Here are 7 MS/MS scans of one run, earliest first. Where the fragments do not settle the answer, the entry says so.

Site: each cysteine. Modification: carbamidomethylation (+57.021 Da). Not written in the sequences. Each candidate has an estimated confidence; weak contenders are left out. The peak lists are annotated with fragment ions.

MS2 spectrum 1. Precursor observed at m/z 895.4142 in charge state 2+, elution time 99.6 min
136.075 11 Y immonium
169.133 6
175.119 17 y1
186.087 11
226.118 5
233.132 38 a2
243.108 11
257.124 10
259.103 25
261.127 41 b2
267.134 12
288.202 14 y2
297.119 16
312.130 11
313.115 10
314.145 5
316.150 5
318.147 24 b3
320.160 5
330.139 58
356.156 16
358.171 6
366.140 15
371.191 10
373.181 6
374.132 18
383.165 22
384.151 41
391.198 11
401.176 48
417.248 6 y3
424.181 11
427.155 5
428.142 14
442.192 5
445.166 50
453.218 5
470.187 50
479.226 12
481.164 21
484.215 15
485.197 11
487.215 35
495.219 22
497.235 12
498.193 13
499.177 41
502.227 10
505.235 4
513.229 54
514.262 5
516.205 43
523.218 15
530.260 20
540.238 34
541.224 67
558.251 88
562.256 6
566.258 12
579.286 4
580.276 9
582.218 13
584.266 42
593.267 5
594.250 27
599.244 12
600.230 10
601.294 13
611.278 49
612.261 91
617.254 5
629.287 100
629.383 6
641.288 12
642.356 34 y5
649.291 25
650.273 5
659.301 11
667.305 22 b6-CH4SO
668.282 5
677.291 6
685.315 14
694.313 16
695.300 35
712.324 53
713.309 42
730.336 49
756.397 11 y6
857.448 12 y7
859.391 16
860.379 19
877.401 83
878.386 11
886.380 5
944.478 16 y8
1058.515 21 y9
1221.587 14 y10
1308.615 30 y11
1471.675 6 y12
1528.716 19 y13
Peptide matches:
* M(ox)LGYSYNSTNPQEIR isolated at M+1 (99%)
PTMs: oxidation on M1
Calculated mass: 1787.8148 Da
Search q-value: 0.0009
Stretches of unproven order: M1-L2, P11-Q12

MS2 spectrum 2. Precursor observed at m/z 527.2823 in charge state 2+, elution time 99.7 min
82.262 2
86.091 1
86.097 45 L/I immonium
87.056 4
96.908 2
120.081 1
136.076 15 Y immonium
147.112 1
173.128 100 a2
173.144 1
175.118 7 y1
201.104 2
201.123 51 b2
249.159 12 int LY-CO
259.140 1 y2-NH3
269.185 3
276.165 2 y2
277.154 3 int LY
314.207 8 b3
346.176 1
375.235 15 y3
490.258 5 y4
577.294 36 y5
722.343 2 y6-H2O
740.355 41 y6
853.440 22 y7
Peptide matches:
* SLLYSDVTR (99%)
PTMs: none
Calculated mass: 1052.5502 Da
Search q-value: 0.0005
Protein: Allophycocyanin beta subunit apoprotein (Osc7112_3248, K9VI63)
Stretches of unproven order: S1-L2

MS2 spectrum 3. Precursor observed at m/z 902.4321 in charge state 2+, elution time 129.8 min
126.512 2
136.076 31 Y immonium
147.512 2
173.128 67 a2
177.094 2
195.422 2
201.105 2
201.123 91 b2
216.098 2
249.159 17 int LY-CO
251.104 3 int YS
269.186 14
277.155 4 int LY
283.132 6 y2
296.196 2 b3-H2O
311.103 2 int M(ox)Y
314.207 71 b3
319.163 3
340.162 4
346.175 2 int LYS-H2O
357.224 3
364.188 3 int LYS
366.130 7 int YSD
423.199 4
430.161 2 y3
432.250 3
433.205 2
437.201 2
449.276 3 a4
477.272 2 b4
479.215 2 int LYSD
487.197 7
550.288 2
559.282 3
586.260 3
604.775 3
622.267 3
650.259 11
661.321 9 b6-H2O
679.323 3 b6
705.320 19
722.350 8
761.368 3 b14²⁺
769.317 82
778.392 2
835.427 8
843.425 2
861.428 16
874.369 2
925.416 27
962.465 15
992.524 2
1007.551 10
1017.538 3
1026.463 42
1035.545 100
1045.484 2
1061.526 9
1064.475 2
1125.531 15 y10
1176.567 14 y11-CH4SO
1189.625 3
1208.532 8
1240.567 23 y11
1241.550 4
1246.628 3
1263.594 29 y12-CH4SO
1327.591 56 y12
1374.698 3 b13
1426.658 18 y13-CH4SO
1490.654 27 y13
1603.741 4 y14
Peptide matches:
* SLLYSDITRPGGNM(ox)YT (90%)
PTMs: oxidation on M14
Calculated mass: 1802.8509 Da
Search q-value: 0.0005
Protein: Allophycocyanin subunit beta (NIES30_01780, A0A1U7JAP1)
Stretches of unproven order: S1-L2, I7-N13, Y15-T16

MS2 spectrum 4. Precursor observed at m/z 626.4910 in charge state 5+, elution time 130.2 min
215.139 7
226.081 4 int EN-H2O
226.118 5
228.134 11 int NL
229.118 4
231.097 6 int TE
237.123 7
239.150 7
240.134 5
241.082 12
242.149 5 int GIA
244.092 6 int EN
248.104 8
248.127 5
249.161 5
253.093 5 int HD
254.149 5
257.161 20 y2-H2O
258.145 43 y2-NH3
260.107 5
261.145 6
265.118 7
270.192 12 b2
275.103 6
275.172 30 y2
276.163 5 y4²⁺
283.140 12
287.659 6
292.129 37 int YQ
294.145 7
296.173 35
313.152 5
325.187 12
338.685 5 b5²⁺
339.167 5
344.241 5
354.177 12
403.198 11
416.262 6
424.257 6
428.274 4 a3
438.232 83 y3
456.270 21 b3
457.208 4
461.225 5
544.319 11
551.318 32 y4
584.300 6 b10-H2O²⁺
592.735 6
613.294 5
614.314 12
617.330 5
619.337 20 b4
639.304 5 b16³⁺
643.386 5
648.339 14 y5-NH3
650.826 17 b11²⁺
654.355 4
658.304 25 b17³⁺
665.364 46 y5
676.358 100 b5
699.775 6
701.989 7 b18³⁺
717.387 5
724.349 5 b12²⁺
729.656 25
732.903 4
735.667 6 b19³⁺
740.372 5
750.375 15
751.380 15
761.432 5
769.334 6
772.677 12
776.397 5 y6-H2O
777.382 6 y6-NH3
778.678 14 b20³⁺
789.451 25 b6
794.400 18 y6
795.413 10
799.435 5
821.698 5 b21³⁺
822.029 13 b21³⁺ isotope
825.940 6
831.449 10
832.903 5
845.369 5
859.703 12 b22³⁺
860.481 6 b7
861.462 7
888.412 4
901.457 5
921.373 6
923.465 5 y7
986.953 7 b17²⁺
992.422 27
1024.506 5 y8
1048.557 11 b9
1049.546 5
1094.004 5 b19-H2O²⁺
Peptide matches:
* RIWYGIATSHDFESHDGMTEENLYQK isolated at M+1 (99%)
PTMs: none
Calculated mass: 3126.4141 Da
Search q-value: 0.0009
Stretches of unproven order: R1-I2, T8-S9, H10-D11, E13-D16, Q25-K26

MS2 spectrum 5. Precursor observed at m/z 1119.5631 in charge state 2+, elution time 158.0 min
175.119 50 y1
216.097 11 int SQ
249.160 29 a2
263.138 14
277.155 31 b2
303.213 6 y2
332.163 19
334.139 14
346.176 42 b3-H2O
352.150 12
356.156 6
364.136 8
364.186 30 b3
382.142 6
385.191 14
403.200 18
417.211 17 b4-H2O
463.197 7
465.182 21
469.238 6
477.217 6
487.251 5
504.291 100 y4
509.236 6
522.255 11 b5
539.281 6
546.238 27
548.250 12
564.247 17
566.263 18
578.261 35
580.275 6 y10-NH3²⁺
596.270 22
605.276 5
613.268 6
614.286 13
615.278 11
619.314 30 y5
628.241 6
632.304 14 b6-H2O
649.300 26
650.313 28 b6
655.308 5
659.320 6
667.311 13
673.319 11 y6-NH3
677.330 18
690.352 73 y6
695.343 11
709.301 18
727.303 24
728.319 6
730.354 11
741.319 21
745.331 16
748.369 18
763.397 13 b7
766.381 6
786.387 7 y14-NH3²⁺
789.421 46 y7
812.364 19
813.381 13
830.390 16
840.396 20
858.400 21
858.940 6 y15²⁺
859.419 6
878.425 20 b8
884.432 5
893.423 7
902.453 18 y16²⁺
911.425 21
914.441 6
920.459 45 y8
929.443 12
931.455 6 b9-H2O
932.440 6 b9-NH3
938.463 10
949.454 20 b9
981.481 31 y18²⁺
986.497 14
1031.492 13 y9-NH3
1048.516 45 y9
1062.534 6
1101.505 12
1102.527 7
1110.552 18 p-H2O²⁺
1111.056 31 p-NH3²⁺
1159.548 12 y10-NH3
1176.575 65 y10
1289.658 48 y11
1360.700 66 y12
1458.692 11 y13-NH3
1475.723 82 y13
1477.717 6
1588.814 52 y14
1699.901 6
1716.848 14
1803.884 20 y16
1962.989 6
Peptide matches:
* YLSASQLDALQQMVADSNKR (99%)
PTMs: none
Calculated mass: 2237.1110 Da
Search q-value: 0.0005
Stretches of unproven order: Y1-L2, S17-N18

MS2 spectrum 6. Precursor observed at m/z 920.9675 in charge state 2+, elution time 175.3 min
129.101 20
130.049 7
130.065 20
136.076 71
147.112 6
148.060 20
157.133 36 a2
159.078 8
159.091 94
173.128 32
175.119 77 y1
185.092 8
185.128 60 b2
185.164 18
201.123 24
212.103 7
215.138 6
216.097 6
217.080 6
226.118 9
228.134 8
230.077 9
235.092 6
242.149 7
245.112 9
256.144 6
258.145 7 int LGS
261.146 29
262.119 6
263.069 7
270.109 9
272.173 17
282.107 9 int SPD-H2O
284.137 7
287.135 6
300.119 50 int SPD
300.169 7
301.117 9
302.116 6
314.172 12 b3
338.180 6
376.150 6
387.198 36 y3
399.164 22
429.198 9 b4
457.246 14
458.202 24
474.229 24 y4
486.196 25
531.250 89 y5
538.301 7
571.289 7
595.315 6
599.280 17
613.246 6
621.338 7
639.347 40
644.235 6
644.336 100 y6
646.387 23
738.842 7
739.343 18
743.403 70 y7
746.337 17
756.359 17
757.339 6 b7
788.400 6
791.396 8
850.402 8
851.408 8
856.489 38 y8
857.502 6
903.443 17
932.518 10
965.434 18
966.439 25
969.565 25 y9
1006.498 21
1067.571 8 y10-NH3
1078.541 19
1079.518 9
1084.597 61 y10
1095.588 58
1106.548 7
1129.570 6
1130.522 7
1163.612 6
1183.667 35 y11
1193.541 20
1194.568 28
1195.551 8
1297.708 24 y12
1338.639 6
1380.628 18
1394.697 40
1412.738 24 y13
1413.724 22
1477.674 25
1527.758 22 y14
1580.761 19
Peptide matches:
* LAEDN(deam)NVDLLVLGSPDR (95%)
PTMs: deamidation on N5
Calculated mass: 1839.9214 Da
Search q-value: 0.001
Stretches of unproven order: L1-A2, P15-D16

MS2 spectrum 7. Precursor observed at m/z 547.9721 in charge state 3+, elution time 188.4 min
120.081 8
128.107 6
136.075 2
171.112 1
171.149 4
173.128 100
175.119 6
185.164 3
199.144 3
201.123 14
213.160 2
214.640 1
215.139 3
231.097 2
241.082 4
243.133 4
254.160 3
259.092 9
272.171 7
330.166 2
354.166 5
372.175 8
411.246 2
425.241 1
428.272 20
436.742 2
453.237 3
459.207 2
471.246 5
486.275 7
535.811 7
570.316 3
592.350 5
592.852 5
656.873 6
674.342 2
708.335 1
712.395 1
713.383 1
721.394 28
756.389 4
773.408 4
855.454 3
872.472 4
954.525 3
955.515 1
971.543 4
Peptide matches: no confident match

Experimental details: Sample: Phormidium sp. OSCR. Recorded for this sample: material: cell pellet; treatment: 13C-bicarbonate (2% 13C); setting: stirred photobioreactor, 16:8 h light:dark. Digestion was done with trypsin. Mass spectrometer: Q Exactive. Fragmentation method: HCD.